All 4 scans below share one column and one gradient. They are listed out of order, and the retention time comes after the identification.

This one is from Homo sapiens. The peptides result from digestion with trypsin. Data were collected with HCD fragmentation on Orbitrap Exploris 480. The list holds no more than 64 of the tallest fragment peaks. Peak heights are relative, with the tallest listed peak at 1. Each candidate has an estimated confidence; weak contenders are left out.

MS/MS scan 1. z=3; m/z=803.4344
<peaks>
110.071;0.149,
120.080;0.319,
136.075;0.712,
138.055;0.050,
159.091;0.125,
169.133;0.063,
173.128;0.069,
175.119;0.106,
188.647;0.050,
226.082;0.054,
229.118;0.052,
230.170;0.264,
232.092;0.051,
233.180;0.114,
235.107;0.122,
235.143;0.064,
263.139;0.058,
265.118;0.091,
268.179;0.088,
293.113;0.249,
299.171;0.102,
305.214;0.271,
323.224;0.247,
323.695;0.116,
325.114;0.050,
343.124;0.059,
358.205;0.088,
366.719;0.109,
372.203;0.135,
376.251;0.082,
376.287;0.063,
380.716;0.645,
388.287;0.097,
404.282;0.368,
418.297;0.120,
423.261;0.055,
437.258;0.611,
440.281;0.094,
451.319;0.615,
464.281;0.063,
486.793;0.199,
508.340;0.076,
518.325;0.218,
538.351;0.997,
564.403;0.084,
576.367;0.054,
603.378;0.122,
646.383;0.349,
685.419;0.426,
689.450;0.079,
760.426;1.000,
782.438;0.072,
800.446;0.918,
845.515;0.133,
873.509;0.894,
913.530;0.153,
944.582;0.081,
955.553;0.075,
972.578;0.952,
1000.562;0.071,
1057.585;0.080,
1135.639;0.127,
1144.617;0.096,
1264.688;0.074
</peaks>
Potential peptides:
1. (tmtpro)-VNQNLVYESGSLN(deam)FSK(tmtpro) (prob. 99%)
Peaks accounted for: 120.08 imm. F | 136.08 imm. Y | 229.12 internal LN(deam) | 232.09 internal SGS | 235.11 internal FS | 235.14 internal VY-28 | 263.14 internal VY | 265.12 internal YE-28 | 293.11 internal YE | 305.21 tag ion | 376.29 a1 | 404.28 b1 | 451.32 y1 | 518.33 b2 | 538.35 y2 | 646.38 b3 | 685.42 y3 | 760.43 b4 | 782.44 y4-18 | 800.45 y4 | 845.52 a5 | 873.51 b5 | 913.53 y5 | 944.58 a6 | 955.55 b6-17 | 972.58 b6 | 1000.56 y6 | 1057.59 y7 | 1135.64 b7 | 1144.62 y8 | 1264.69 b8
tR = 88.1 min

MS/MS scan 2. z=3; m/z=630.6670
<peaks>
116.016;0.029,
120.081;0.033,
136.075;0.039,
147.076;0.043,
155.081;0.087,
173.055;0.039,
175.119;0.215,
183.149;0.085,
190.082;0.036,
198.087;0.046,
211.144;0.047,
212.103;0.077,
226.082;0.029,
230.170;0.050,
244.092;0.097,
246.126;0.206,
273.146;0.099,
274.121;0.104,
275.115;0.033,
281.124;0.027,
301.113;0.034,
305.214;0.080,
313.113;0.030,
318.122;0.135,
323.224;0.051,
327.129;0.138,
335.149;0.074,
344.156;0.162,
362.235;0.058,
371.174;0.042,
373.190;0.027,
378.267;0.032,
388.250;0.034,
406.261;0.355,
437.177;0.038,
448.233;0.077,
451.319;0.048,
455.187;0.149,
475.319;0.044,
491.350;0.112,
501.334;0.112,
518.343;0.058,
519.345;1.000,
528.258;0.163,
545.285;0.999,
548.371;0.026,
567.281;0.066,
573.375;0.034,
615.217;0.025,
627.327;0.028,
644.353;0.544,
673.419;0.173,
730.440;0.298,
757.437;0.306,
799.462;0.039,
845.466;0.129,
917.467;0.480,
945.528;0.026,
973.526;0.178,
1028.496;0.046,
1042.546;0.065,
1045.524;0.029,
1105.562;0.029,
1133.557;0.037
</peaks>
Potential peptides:
1. (tmtpro)-TLPGGN(deam)QC(cam)IVPIC(cam)R (prob. 99%)
Peaks accounted for: 155.08 internal PG | 173.06 internal GN(deam) | 175.12 y1 | 183.15 internal LP-28 | 211.14 internal LP | 212.10 internal PGG | 244.09 internal N(deam)Q | 246.13 internal C(cam)I-28 | 273.15 y4^2 | 274.12 internal C(cam)I | 301.11 internal GN(deam)Q | 305.21 tag ion | 318.12 y2-17 | 327.13 internal PGGN(deam) | 335.15 y2 | 371.17 internal PIC(cam) | 373.19 internal C(cam)IV | 378.27 a1 | 406.26 b1 | 448.23 y3 | 455.19 internal PGGN(deam)Q | 491.35 a2 | 501.33 b2-18 | 519.35 b2 | 528.26 y4-17 | 545.29 y4 | 615.22 internal PGGN(deam)QC(cam) | 627.33 y5-17 | 644.35 y5 | 673.42 b4 | 730.44 b5 | 757.44 y6 | 845.47 b6 | 917.47 y7 | 945.53 a7 | 973.53 b7 | 1028.50 y8-17 | 1045.52 y8 | 1105.56 a8 | 1133.56 b8
tR = 80.0 min

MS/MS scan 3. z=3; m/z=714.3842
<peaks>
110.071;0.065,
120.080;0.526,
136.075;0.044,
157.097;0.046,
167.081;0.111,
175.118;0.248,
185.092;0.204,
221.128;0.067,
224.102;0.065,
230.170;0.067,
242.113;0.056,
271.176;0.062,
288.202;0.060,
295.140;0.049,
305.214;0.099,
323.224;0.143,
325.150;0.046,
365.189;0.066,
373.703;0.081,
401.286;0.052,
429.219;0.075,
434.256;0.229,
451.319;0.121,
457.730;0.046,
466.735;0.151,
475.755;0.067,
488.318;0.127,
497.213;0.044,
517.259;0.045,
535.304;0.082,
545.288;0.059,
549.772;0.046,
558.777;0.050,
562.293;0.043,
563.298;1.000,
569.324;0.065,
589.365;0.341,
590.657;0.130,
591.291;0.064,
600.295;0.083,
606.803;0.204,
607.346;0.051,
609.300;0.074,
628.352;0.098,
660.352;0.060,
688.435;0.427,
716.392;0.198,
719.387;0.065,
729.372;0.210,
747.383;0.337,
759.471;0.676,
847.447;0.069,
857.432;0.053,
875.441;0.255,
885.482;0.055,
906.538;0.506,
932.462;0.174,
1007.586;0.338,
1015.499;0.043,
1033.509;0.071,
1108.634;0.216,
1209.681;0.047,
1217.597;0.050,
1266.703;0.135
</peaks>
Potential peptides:
1. (tmtpro)-Q(deam)EPSQGTTTFAVTSILR (prob. 99%)
Peaks accounted for: 120.08 imm. F | 157.10 internal PS-28 | 167.08 internal PS-18 | 175.12 y1 | 185.09 internal PS | 271.18 y2-17 | 288.20 y2 | 305.21 tag ion | 401.29 y3 | 434.26 b1 | 488.32 y4 | 535.30 a2 | 545.29 b2-18 | 563.30 b2 | 589.37 y5 | 660.35 b3 | 688.44 y6 | 719.39 a4 | 729.37 b4-18 | 747.38 b4 | 759.47 y7 | 847.45 a5 | 857.43 b5-18 | 875.44 b5 | 906.54 y8 | 932.46 b6 | 1007.59 y9 | 1015.50 b7-18 | 1033.51 b7 | 1108.63 y10 | 1209.68 y11 | 1217.60 b9-18 | 1266.70 y12
tR = 89.1 min

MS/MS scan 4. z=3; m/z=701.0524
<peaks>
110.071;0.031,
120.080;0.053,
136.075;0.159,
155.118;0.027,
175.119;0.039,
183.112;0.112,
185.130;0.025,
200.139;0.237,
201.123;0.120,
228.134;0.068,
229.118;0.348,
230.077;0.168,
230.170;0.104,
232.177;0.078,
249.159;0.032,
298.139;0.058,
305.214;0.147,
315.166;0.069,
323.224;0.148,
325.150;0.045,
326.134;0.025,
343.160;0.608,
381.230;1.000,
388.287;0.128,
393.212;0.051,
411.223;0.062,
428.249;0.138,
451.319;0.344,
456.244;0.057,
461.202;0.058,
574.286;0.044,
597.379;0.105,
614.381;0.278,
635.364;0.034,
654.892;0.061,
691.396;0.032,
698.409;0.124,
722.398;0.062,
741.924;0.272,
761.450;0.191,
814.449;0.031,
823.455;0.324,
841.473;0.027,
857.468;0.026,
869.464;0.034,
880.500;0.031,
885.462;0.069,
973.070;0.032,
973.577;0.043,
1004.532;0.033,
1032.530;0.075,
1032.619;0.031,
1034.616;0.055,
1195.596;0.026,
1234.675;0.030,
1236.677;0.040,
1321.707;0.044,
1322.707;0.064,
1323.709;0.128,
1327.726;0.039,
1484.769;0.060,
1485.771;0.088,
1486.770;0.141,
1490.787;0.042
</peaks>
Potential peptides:
1. LDNIYSSDK(tmtpro)FYK(tmtpro) (prob. 99%)
Peaks accounted for: 120.08 imm. F | 136.08 imm. Y | 200.14 internal NI-28 | 201.12 a2 | 228.13 internal NI | 229.12 b2 | 230.08 internal DN | 305.21 tag ion | 315.17 a3 | 325.15 b3-18 | 326.13 b3-17 | 343.16 b3 | 381.23 y3^2 | 428.25 a4 | 451.32 y1 | 456.24 b4 | 597.38 y4^2 | 614.38 y2 | 635.36 internal SDK(tmtpro) | 654.89 y5^2 | 698.41 y6^2 | 722.40 internal SSDK(tmtpro) | 741.92 y7^2 | 761.45 y3 | 814.45 y8-18^2 | 823.46 y8^2
tR = 67.4 min